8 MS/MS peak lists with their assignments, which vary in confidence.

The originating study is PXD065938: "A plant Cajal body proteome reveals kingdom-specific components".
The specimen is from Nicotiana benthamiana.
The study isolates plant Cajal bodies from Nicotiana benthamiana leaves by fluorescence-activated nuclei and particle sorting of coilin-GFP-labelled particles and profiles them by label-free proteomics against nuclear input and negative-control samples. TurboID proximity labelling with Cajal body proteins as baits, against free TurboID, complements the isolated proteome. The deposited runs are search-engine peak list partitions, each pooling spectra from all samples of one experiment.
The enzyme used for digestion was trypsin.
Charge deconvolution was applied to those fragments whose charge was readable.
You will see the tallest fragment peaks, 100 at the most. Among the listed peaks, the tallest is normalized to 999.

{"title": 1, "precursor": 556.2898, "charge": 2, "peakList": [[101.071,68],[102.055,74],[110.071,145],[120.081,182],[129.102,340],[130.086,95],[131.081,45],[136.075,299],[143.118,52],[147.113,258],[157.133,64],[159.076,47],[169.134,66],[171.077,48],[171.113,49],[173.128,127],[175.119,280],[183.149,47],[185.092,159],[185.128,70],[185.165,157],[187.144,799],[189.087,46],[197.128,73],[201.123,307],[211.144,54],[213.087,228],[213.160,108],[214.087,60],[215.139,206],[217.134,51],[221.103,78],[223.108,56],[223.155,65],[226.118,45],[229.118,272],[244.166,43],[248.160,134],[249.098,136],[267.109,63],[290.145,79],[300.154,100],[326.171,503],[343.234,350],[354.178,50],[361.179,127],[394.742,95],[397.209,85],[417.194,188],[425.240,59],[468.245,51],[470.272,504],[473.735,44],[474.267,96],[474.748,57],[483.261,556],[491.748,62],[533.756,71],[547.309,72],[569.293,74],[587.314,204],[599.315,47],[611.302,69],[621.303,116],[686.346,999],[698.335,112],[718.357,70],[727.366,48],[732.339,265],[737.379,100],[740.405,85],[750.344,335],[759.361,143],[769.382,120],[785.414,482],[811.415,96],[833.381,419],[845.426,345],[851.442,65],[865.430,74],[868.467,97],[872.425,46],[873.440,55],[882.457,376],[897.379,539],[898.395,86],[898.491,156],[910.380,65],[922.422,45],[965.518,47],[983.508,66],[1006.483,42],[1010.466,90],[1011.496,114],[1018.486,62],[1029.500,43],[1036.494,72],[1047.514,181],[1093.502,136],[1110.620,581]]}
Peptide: DPLVSEPPTR at M+1 (prob. 0.90)
Chemical formula: C48H79N13O17 | Bonds covered: 6 of 9
Peak labels: E immonium = 102.055 | y1 = 175.119 | a2 = 185.092 | b2 = 213.087 | b3 = 326.171 | b4 = 425.240 | y4 = 470.272 | y5 = 599.315 | y6 = 686.346 | y7 = 785.414 | y8 = 898.491

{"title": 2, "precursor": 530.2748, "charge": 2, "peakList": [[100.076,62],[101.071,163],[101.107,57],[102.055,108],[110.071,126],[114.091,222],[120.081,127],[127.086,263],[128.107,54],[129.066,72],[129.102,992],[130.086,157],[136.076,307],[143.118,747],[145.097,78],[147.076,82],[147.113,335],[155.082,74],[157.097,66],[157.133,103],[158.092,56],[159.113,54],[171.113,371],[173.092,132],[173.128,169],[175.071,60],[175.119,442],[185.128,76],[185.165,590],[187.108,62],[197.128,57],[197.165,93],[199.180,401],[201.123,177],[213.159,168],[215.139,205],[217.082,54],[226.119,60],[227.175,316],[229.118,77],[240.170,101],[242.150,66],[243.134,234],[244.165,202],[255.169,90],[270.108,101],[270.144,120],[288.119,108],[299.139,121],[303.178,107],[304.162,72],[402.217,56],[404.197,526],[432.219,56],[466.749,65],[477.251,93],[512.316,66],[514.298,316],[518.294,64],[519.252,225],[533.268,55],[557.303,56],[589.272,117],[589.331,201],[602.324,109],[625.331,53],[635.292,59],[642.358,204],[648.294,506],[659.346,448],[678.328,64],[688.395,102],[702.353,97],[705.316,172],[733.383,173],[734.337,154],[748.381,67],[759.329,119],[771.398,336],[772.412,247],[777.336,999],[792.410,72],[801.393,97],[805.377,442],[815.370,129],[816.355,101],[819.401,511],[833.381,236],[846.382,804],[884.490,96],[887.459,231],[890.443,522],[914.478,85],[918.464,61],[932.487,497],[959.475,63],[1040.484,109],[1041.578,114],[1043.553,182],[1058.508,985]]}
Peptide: VISGDDDLPK at M+1 (prob. 0.45); or LLQDSVPC[Carbamidomethyl]K (prob. 0.30); or something unlisted (prob. 0.25)
Peak labels for the leading candidate: K immonium = 101.107 | y1-H2O = 129.102 | y1-NH3 = 130.086 | y1 = 147.113 | a2 = 185.165 | b2 = 213.159 | y2 = 244.165 | b8 = 815.370 | y8 = 846.382 | y9 = 959.475

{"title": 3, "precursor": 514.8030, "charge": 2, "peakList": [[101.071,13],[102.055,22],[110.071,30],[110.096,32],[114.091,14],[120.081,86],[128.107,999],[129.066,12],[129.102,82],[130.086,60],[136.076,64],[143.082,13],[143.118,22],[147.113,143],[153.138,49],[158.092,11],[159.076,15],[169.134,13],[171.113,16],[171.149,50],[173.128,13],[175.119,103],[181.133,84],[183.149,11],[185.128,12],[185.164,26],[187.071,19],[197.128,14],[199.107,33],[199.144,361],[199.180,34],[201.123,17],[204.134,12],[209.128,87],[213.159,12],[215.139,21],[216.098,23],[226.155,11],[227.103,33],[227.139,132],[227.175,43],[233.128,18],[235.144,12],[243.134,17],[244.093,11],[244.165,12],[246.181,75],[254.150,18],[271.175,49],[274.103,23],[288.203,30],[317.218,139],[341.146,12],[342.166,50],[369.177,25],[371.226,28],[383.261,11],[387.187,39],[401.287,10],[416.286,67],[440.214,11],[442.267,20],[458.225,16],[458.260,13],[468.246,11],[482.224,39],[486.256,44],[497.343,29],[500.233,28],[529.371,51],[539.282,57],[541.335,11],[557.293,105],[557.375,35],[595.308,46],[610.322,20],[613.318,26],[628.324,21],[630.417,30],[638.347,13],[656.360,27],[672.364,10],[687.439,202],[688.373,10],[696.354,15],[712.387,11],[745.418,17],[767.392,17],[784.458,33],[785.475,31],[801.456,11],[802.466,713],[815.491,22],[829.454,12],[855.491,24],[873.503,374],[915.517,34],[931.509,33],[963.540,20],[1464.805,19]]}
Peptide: [Acetyl]-LADGTLVAVK (prob. 0.70); or something unlisted (prob. 0.30)
Peak labels: a1 = 128.107 | y1-H2O = 129.102 | y1-NH3 = 130.086 | int. VA-CO = 143.118 | y1 = 147.113 | int. GT = 159.076 | int. VA = 171.113 | int. LV-CO = 185.164 | int. AD = 187.071 | int. TL-H2O = 197.128 | a2 = 199.144 | b2-H2O = 209.128 | int. LV = 213.159 | int. TL = 215.139 | b2 = 227.139 | int. ADG = 244.093 | y2 = 246.181 | int. DGT = 274.103 | y3 = 317.218 | b3 = 342.166 | int. GTLV = 371.226 | int. DGTL = 387.187 | y4 = 416.286 | b5-H2O = 482.224 | b5 = 500.233 | y5 = 529.371 | b6-H2O = 595.308 | b6 = 613.318 | y6 = 630.417 | y7 = 687.439 | b7 = 712.387 | y8-H2O = 784.458 | y8 = 802.466 | y9-H2O = 855.491 | y9 = 873.503

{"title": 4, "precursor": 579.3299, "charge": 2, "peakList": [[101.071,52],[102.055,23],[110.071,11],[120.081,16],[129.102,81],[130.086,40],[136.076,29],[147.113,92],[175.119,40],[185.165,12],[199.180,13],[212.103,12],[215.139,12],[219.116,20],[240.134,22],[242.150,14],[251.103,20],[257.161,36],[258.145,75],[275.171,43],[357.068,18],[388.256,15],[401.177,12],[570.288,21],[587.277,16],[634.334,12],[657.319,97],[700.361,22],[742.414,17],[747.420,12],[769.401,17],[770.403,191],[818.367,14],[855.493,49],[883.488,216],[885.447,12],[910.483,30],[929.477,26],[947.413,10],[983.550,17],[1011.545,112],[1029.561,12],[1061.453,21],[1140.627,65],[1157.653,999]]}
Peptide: AGVDVQSLLQK (prob. 0.85); or something unlisted (prob. 0.15)
Chemical formula: C50H88N14O17 | Bonds covered: 5 of 10 | Peptide ends: one end was not made by the enzyme
Peak labels: a2 = 101.071 | y1-H2O = 129.102 | y1-NH3 = 130.086 | y1 = 147.113 | y2-H2O = 257.161 | y2-NH3 = 258.145 | y2 = 275.171 | y3 = 388.256 | b6 = 570.288 | b7 = 657.319 | a8 = 742.414 | b8 = 770.403 | a9 = 855.493 | b9 = 883.488 | a10 = 983.550 | b10 = 1011.545 | precursor = 1157.653

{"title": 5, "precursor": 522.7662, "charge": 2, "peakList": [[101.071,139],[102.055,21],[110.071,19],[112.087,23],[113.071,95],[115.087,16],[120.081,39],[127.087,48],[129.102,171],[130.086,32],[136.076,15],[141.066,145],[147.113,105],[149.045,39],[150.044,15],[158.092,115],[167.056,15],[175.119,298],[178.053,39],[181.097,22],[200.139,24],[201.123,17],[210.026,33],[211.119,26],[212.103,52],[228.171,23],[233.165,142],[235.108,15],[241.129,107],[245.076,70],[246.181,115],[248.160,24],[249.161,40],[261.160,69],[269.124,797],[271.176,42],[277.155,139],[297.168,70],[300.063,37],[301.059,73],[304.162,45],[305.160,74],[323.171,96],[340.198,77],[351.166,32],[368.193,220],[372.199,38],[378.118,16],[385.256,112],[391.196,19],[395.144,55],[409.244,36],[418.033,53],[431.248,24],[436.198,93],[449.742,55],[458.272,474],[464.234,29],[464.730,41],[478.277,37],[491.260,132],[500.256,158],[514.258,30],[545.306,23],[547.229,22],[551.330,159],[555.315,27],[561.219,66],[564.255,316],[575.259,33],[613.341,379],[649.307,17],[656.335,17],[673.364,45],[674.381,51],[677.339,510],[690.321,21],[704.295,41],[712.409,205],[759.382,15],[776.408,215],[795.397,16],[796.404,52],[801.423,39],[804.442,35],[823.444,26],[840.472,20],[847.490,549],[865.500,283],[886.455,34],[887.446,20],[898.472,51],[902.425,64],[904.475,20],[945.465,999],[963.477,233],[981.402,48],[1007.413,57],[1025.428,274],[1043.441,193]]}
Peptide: [Delta:H(2)C(2)]-GGQVIQNM[Oxidation]R (prob. 0.85); or something unlisted (prob. 0.15)
Bonds covered: 6 of 8
Peak labels: Q immonium = 101.071 | R-NH3 immonium = 112.087 | a2 = 113.071 | b2 = 141.066 | y1-NH3 = 158.092 | y1 = 175.119 | a3 = 241.129 | b3 = 269.124 | a4 = 340.198 | b4-NH3 = 351.166 | b4 = 368.193 | y3-CH4SO = 372.199 | y3 = 436.198 | y4-CH4SO = 500.256 | precursor-NH3^2+ = 514.258 | y4-NH3 = 547.229 | y4 = 564.255 | y5-CH4SO = 613.341 | y5 = 677.339 | y6-CH4SO = 712.409 | y6-NH3 = 759.382 | y6 = 776.408 | y7-CH4SO = 840.472 | y7-NH3 = 887.446

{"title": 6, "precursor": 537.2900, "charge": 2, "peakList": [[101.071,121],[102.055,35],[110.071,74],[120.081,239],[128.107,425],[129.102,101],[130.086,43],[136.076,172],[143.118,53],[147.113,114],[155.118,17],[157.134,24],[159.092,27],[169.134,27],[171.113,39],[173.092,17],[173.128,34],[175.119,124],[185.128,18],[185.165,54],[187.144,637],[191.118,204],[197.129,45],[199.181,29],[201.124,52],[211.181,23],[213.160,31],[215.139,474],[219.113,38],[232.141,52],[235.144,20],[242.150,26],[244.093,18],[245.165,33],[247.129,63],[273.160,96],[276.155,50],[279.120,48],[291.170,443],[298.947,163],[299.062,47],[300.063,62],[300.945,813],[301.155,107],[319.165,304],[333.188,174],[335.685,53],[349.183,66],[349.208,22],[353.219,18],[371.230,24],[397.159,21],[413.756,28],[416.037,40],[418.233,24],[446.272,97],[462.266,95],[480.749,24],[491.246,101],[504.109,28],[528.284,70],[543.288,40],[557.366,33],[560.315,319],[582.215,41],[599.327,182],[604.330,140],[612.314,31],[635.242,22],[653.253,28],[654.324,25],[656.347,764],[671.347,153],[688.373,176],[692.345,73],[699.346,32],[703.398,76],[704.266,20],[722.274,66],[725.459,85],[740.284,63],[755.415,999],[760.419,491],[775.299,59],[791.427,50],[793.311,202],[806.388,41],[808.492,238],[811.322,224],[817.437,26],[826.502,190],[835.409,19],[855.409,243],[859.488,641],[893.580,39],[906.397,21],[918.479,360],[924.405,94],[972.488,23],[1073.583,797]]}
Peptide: [Acetyl]-LYVGHLSSR (prob. 0.70); or something unlisted (prob. 0.30)
Peak labels: H immonium = 110.071 | a1 = 128.107 | Y immonium = 136.076 | y1 = 175.119 | a2 = 291.170 | b2-H2O = 301.155 | b2 = 319.165 | y3 = 349.183 | b3 = 418.233 | y4 = 462.266 | precursor-H2O^2+ = 528.284 | y5 = 599.327 | b5 = 612.314 | y6 = 656.347 | y7 = 755.415 | y8 = 918.479

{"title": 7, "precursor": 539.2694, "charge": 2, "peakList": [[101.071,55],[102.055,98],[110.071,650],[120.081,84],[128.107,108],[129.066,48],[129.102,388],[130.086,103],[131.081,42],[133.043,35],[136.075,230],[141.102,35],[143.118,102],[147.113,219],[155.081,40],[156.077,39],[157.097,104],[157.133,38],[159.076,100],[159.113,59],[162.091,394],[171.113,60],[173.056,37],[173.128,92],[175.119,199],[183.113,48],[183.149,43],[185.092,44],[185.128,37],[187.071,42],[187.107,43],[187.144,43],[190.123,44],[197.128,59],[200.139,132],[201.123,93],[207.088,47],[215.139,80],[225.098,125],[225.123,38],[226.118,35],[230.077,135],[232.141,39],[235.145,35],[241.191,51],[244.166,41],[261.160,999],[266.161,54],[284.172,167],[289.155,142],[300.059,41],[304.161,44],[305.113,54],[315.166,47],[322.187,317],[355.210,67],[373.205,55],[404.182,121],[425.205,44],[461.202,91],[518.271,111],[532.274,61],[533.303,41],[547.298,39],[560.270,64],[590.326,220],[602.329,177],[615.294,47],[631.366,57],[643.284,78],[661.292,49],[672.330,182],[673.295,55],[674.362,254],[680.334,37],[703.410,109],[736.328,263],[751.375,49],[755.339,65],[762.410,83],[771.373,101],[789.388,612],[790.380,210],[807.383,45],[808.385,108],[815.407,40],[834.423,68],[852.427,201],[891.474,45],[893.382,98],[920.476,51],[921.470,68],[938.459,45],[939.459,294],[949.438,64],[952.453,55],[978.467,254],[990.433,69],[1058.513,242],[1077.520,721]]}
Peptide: [Delta:H(2)C(2)]-VYDGVYAHK (prob. 0.80); or something unlisted (prob. 0.20)
Peak labels: H immonium = 110.071 | y1-H2O = 129.102 | y1-NH3 = 130.086 | Y immonium = 136.075 | y1 = 147.113 | a2 = 261.160 | y2-H2O = 266.161 | y2 = 284.172 | b2 = 289.155 | y3 = 355.210 | b3 = 404.182 | b4 = 461.202 | y4 = 518.271 | a5 = 532.274 | b5 = 560.270 | y6 = 674.362 | y7-H2O = 771.373 | y7 = 789.388 | y8 = 952.453

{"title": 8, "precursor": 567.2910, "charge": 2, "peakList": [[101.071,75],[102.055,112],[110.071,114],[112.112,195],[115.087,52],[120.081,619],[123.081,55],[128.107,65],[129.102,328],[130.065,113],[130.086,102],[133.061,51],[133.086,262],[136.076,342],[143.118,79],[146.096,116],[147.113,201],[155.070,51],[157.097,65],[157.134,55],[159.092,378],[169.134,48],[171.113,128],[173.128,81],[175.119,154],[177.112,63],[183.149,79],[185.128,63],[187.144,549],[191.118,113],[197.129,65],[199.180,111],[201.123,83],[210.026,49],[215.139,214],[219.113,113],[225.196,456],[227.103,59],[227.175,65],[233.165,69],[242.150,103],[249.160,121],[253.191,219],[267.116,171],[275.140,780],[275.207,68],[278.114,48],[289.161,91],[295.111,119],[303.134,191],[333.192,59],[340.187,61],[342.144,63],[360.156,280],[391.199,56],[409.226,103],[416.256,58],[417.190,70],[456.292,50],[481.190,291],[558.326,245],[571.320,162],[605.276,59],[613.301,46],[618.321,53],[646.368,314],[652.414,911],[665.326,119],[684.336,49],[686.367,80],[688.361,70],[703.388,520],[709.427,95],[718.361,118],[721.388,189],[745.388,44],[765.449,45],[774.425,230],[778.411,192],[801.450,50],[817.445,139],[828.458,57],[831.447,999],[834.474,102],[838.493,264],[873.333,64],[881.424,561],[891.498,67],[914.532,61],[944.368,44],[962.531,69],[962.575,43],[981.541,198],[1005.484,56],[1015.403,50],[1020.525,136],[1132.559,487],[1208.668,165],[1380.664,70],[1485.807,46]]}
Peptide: [Delta:H(2)C(2)]-EFGAGPLFNR (prob. 0.85); or something unlisted (prob. 0.15)
Bonds covered: 6 of 9
Peak labels: E immonium = 102.055 | F immonium = 120.081 | y1 = 175.119 | a2 = 275.140 | y2 = 289.161 | b2 = 303.134 | b3-H2O = 342.144 | b3 = 360.156 | y5 = 646.368 | y6-NH3 = 686.367 | y6 = 703.388 | y7 = 774.425 | y8 = 831.447